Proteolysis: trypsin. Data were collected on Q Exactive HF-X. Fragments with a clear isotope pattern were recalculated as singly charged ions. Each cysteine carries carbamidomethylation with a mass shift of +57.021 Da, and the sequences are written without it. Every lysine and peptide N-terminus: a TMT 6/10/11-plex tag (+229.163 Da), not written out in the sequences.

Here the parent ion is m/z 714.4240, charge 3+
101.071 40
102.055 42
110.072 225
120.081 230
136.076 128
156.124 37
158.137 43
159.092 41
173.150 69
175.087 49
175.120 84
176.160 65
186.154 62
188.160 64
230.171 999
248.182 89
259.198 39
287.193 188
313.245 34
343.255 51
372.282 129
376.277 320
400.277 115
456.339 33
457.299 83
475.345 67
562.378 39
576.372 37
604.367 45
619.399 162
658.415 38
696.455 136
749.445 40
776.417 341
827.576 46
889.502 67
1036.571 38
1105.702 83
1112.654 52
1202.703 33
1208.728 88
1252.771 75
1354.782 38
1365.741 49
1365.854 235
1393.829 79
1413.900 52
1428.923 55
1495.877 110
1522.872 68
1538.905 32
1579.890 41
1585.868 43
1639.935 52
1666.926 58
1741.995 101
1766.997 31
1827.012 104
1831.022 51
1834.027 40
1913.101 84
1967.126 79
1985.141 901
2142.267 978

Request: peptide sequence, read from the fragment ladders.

Neutral precursor mass: 2140.250 Da, from m/z 714.4240 at charge 3+.

y series, read from the C-terminus, beginning at water plus a proton (19.018):
y1 376.277: +357.259 = K(+229.16)
y2 475.345: +99.068 = V
y3 562.378: +87.033 = S
y4 619.399: +57.021 = G
y6 1105.702: +486.303 = a gap that may be E + K(+229.16) (this step gives no order)
y7 1252.771: +147.069 = F
y8 1365.854: +113.083 = L/I
y? 1741.995: +376.141 = residues not identified by this step
Delta mass, final y ion to intact peptide (MH+): 399.26 = a gap that may be A + V, or G + L/I, after taking off the terminal +229.16 (this step gives no order)

b series, read from the N-terminus, beginning at a proton (1.007):
b1 287.193: +286.186 = G with the terminal +229.16
b2 400.277: +113.084 = L/I
b3 457.299: +57.022 = G
b4 604.367: +147.068 = F
b6 776.417: +172.050 = a gap that may be D + G (this step gives no order)
b7 889.502: +113.085 = L/I
b8 1036.571: +147.069 = F
b9 1393.829: +357.258 = K(+229.16)
b10 1522.872: +129.043 = E
b11 1579.890: +57.018 = G
b12 1666.926: +87.036 = S
Remainder from the last b ion to MH+ minus water: 456.32 = a gap that may be K(+229.16) + V (this step gives no order)

Partial sequence: GLGF{172.050}LFKEGSVK. Any L could be I.

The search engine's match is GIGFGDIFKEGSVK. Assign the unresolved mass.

GD weighs 172.048, for the gap of 172.050.
Calculated mass 2140.250 Da; observed 2140.250 Da.

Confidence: confident
Annotation:
376.277: y1
475.345: y2
562.378: y3
619.399: y4
1105.702: y6
1252.771: y7
1365.854: y8
1741.995: y12
287.193: b1
400.277: b2
457.299: b3
604.367: b4
776.417: b6
889.502: b7
1036.571: b8
1393.829: b9
1522.872: b10
1579.890: b11
1666.926: b12
259.198: a1
372.282: a2
576.372: a4
102.055: imm(E)
120.081: imm(F)
230.171: cleaved tag